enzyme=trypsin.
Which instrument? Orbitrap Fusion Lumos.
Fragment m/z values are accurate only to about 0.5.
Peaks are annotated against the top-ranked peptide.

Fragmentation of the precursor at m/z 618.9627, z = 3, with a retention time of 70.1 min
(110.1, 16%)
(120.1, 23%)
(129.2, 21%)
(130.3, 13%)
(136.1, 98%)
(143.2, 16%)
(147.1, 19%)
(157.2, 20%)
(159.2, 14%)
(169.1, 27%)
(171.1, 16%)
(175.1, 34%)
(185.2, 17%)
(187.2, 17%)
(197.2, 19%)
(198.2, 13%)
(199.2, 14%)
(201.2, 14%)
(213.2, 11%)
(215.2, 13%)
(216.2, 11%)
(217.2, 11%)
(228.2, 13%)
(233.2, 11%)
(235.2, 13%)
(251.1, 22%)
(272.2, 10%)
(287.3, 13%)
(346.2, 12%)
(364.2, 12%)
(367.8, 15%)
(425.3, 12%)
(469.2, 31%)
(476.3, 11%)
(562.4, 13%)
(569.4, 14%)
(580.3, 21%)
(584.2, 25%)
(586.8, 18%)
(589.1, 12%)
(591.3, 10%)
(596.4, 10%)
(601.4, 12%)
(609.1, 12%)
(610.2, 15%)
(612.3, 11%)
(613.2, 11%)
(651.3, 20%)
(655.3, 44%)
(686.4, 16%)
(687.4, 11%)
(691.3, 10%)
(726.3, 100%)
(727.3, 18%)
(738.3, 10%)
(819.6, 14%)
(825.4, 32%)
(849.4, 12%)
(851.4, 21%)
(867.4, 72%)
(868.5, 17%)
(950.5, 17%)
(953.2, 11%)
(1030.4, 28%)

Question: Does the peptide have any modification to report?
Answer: No, none.

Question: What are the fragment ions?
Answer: 175.1 (y1 +R); 469.2 (y3 +YM); 235.2 (y3++); 584.2 (y4 +D); 655.3 (y5 +A); 726.3 (y6 +A); 825.4 (y7 +V); 251.1 (b2 +HL); 364.2 (b3 +I); 580.3 (b5 +SE); 651.3 (b6 +A); 867.4 (b8 +TD); 1030.4 (b9 +Y); 346.2 (b3-H2O); 849.4 (b8-H2O); 425.3 (b8-H2O++); 110.1 (imm H); 136.1 (imm Y); 727.3 (y6 13C); 868.5 (b8 13C)

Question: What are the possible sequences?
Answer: {"HLISEATDYVAADYMR": "99%"}

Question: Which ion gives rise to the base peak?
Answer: The peak at m/z 726.3 comes from y6, that is, the last 6 residues (AADYMR), charge 1+.

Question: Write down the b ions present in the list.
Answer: b2, b3, b5, b6, b8 and b9.

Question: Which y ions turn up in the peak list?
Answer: y1, y3, y4, y5, y6 and y7.